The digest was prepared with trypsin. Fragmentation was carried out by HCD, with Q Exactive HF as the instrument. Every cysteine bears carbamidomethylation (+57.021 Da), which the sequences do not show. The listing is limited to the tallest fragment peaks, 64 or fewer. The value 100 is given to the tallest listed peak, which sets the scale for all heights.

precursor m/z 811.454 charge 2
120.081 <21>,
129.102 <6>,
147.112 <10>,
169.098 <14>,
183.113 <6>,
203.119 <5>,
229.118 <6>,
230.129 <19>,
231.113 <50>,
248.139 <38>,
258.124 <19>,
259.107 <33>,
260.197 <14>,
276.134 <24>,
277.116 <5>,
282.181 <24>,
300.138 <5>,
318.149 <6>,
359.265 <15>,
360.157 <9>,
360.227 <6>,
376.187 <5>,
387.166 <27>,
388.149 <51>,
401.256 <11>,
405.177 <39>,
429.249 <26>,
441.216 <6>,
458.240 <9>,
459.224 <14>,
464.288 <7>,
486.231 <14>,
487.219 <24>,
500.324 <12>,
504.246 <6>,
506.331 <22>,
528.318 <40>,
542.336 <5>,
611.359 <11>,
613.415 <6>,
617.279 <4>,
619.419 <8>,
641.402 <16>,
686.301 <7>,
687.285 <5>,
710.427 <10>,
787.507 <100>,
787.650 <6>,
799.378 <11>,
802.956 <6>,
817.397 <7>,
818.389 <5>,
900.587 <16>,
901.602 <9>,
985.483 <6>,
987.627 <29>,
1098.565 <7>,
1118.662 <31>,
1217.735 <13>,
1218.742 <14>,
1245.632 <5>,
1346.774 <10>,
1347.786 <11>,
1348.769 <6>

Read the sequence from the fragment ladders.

Since the precursor at m/z 811.454 has charge 2+, its neutral mass is 1620.893 Da.

y-ion ladder, read starting at the C-terminus, from H2O plus a proton (19.018):
y1 147.112: +128.094 = K
y2 260.197: +113.085 = L/I
y3 359.265: +99.068 = V
y4 506.331: +147.066 = F
y5 619.419: +113.088 = L/I
y7 787.507: +168.088 = a gap consistent with A + P
y8 900.587: +113.080 = L/I
y9 987.627: +87.040 = S
y10 1118.662: +131.035 = M
y11 1217.735: +99.073 = V
y12 1346.774: +129.039 = E
Spacing between the final y ion and MH+: 275.13 = a gap consistent with F + Q, or K + M(+15.99)

Beginning at a proton (1.007), read the b ions from the N-terminus:
b2 276.134: +275.127 = a gap consistent with F + Q, or K + M(+15.99)
b3 405.177: +129.043 = E
b4 504.246: +99.069 = V

These singly charged ions give only part of the sequence: (275.127 Da)EVMSL(168.088 Da)LFVLK. L is written for L/I.

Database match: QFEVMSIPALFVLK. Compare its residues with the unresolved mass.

- QF: calculated 275.127, observed 275.127
- PA: calculated 168.090, observed 168.088
Peptide mass: 1620.895 Da (calculated).

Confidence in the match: 99%
What each peak is: {"787.507": "y(7)+", "388.149": "b(3)-NH3+", "528.318": "internal PALFV", "405.177": "b(3)+", "248.139": "a(2)+", "259.107": "b(2)-NH3+", "1118.662": "y(10)+", "987.627": "y(9)+", "387.166": "b(3)-H2O+", "429.249": "internal PALF", "276.134": "b(2)+", "282.181": "internal IPA", "487.219": "b(4)-NH3+", "506.331": "y(4)+", "120.081": "imm F", "258.124": "b(2)-H2O+", "641.402": "internal PALFVL", "900.587": "y(8)+", "359.265": "y(3)+", "169.098": "internal PA", "486.231": "b(4)-H2O+", "260.197": "y(2)+", "1218.742": "y(11)+ 13C", "1217.735": "y(11)+", "1347.786": "y(12)+ 13C", "147.112": "y(1)+", "1346.774": "y(12)+", "360.157": "internal EVM", "619.419": "y(5)+", "817.397": "b(7)-H2O+", "1098.565": "b(10)-H2O+", "129.102": "y(1)-H2O+", "318.149": "internal VMS", "504.246": "b(4)+", "360.227": "internal LFV", "229.118": "internal EV", "985.483": "b(9)-H2O+", "277.116": "internal FE", "376.187": "internal FEV", "300.138": "internal VMS-H2O", "1245.632": "b(11)-H2O+", "617.279": "b(5)-H2O+"}